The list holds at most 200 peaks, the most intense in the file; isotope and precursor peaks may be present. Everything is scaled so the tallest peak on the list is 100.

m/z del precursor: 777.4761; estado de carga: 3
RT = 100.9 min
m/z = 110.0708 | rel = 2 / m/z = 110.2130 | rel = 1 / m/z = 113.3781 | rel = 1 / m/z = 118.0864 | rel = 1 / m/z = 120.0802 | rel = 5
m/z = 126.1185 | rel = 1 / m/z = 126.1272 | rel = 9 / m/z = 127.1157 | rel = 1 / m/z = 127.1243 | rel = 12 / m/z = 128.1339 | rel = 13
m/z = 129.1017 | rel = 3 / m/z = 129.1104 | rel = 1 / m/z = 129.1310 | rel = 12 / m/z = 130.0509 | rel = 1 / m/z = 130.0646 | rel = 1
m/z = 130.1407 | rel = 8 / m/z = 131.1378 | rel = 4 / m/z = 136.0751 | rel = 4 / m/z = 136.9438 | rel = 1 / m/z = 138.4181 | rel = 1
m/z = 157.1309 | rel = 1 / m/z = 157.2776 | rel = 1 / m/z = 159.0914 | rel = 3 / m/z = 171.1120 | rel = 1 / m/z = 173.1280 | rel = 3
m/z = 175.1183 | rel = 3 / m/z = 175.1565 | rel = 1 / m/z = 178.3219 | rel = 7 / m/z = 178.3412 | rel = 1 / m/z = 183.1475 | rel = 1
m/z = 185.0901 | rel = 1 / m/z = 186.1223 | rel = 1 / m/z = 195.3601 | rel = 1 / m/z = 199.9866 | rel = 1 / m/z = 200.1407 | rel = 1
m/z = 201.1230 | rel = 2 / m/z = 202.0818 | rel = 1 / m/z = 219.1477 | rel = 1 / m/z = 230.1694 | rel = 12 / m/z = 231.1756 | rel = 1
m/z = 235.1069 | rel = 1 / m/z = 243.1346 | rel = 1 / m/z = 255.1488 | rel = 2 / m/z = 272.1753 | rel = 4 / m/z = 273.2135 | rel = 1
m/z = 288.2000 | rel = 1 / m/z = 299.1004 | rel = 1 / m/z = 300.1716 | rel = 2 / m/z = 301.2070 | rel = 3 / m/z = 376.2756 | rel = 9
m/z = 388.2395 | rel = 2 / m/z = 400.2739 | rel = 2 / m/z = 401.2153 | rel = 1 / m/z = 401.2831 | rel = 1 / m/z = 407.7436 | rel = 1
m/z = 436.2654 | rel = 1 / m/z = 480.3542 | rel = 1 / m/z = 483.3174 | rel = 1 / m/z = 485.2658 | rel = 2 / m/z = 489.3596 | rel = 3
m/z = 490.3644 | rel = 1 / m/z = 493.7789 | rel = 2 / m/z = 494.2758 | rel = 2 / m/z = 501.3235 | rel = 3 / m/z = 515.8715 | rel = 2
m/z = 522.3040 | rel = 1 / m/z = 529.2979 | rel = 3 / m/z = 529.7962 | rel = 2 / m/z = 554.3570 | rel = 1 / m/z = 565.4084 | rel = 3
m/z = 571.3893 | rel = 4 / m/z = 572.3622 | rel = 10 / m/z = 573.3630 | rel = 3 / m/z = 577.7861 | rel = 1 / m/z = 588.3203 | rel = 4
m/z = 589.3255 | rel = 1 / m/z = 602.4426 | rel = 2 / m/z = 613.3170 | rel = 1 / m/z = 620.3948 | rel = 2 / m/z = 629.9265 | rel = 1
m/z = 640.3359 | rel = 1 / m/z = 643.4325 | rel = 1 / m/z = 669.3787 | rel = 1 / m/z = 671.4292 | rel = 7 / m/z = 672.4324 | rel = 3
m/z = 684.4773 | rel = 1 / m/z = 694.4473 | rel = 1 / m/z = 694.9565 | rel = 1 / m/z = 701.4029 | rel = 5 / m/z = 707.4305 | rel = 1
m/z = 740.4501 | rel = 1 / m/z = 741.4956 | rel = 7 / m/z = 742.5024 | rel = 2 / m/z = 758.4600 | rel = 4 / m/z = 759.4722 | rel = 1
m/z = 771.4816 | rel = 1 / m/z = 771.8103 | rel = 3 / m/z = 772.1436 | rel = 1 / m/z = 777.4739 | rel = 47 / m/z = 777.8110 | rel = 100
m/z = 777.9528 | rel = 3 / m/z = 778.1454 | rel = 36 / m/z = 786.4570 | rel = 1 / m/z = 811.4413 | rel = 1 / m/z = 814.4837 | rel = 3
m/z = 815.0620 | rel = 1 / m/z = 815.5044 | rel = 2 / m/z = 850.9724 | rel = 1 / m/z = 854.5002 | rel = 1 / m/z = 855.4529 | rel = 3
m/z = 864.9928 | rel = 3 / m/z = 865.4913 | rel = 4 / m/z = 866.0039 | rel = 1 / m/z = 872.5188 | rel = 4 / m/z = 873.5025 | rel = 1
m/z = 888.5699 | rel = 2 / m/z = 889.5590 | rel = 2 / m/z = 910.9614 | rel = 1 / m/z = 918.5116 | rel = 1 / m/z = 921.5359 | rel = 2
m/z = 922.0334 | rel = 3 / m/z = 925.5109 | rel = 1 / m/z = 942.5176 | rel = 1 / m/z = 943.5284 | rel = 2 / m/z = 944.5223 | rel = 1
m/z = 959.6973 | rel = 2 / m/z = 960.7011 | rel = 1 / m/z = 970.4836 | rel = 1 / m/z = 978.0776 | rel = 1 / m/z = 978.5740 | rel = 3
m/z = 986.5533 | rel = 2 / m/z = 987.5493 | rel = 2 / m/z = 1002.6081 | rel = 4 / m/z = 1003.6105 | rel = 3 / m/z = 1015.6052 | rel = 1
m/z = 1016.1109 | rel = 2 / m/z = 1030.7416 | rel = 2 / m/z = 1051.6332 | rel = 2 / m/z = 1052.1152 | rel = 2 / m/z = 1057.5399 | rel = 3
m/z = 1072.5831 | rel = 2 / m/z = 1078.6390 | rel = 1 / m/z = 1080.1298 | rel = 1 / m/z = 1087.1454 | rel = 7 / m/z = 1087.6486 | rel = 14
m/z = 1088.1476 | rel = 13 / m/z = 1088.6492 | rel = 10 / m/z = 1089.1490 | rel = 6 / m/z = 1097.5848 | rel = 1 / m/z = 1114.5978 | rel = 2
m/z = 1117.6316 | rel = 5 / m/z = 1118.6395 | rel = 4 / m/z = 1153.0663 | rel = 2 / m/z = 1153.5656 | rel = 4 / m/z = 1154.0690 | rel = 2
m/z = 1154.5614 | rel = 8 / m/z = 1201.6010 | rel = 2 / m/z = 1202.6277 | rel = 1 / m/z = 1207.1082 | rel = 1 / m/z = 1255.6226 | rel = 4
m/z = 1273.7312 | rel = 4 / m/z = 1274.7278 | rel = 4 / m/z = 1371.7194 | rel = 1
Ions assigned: 126.1185 = tag reporter, 126.1272 = tag reporter, 127.1243 = tag reporter, 128.1339 = tag reporter, 129.1310 = tag reporter, 130.1407 = tag reporter, 131.1378 = tag reporter, 230.1694 = whole tag, 231.1756 = whole tag 13C, 273.2135 = a1, 301.2070 = b1, 376.2756 = y1, 388.2395 = b2, 480.3542 = y4 2+, 489.3596 = y2, 490.3644 = y2 13C, 515.8715 = y5 2+, 565.4084 = y6 2+, 588.3203 = b4, 589.3255 = b4 13C, 602.4426 = y3, 629.9265 = y7 2+, 694.4473 = y8 2+, 701.4029 = b5, 771.4816 = parent-H2O 3+, 771.8103 = parent-NH3 3+, 772.1436 = parent-NH3 3+ 13C, 777.4739 = parent 3+, 777.8110 = parent 3+ 13C, 778.1454 = parent 3+ 13C2, 814.4837 = b6, 815.5044 = y10 2+, 864.9928 = b12 2+, 865.4913 = b12 2+ 13C, 921.5359 = b13 2+, 922.0334 = b13 2+ 13C, 925.5109 = b7-H2O, 943.5284 = b7, 959.6973 = y4, 960.7011 = y4 13C, 978.0776 = b14 2+, 1015.6052 = y14 2+, 1016.1109 = y14 2+ 13C, 1030.7416 = y5, 1072.5831 = b8, 1201.6010 = b9, 1371.7194 = b11
Plausible peptides: {"[+229.1629]-ASAELIEEEVAK[+229.1629]LLK[+229.1629]": 0.99}
Mods: a TMT 6/10/11-plex tag on the N-terminus, a TMT 6/10/11-plex tag on K12 and a TMT 6/10/11-plex tag on K15
Precursor mass error: -0.5 ppm
From protein: Histidine--tRNA ligase, cytoplasmic (HARS1, P12081)
Residues: 26-40
Organism: Homo sapiens
Residues whose order the peaks leave open: A3-E4
Probably co-isolated: [+229.1629]-GLTAVSNNAGVDNFGLGLLLR, charge 3, m/z 777.44; its peaks: 175.1183 = y1, 400.2739 = b2, 501.3235 = b3, 571.3893 = y5, 572.3622 = b4, 671.4292 = b5, 684.4773 = y6, 741.4956 = y7, 758.4600 = b6, 888.5699 = y8, 1002.6081 = y9, 1114.5978 = b10, 1117.6316 = y10, 1273.7312 = y12

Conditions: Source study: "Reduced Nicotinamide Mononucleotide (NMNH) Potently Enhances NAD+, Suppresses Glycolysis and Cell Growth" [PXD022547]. The origin of the sample is Homo sapiens. Conditions of this sample: material: cultured cells. Proteolytic enzyme: trypsin. These are HCD spectra acquired on Orbitrap Fusion Lumos.